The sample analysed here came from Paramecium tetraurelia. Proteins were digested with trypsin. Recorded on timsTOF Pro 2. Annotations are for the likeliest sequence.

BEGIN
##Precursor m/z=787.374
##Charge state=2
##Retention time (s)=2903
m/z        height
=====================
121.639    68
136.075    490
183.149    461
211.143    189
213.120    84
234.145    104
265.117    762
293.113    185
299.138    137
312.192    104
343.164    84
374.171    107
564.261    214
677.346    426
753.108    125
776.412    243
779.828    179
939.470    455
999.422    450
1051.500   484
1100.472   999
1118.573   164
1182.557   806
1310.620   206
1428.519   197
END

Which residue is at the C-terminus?
Lysine, written K.

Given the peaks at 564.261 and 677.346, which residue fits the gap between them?
A difference of 113.085 is observed; it matches leucine or isoleucine (L/I), residue mass 113.084.

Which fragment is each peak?
234.145  y2 +SK
564.261  y5 +NSE
677.346  y6 +L
776.412  y7 +V
939.470  y8 +Y
1182.557  y10 +DQ
293.113  b2 +EY
374.171  b3-H2O
265.117  a2
136.075  imm(Y)

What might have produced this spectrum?
EYVDQYVLNSESK
Conf.: firm, 99%

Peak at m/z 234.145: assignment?
The ion observed at m/z 234.145 is y2. It represents the last 2 residues (SK), charge 1+.

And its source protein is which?
RAP domain-containing protein (GSPATT00013473001, A0D4Q9), residues 377 to 389.